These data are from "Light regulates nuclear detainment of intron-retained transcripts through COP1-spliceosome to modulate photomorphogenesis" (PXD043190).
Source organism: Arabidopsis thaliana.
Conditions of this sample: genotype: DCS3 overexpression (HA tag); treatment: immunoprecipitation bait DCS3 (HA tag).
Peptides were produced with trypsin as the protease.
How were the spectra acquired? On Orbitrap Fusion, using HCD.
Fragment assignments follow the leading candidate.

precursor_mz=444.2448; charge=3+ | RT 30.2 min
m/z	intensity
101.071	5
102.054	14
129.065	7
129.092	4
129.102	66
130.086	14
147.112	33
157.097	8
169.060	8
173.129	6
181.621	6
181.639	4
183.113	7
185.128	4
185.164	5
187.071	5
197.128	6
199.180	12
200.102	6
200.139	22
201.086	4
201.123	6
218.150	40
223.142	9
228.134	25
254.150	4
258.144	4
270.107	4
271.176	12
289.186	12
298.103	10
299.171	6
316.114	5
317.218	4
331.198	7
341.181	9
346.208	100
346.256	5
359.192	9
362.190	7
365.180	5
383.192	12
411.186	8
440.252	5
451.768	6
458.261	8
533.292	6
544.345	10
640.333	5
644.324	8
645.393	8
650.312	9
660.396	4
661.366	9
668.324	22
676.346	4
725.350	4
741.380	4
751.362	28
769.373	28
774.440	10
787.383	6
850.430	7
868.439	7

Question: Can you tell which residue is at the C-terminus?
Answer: Lysine (K).

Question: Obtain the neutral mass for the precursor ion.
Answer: Subtract 1.00728 from the m/z and multiply the result by 3: 1329.713 Da.

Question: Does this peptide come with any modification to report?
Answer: No reportable modification.

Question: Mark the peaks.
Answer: 147.11: y1; 218.15: y2; 289.19: y3; 346.21: y4; 223.14: y5++; 544.35: y6; 645.39: y7; 774.44: y8; 451.77: y9++; 187.07: b2; 316.11: b3; 787.38: b7; 129.10: y1-H2O; 130.09: y1-NH3; 200.14: y2-H2O; 201.12: y2-NH3; 271.18: y3-H2O; 169.06: b2-H2O; 298.10: b3-H2O; 411.19: b4-H2O; 668.32: b6-H2O; 769.37: b7-H2O; 868.44: b8-H2O; 102.05: a1; 101.07: internal-GA-CO; 129.07: internal-GA; 157.10: internal-VG; 200.10: internal-GAA; 228.13: internal-VGA; 258.14: internal-KE; 299.17: internal-VGAA; 341.18: internal-KET-H2O; 359.19: internal-KET; 458.26: internal-KETV

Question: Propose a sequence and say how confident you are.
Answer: EGEIKETVVGAAK
Estimated probability: 99%

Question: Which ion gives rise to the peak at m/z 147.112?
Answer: m/z 147.112 is due to y1, that is, the last residue (K), charge 1+.

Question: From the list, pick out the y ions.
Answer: y1, y2, y3, y4, y5, y6, y7, y8 and y9.

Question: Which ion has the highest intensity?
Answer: The annotation at m/z 346.208 is y4, which stands for the last 4 residues (GAAK), charge 1+.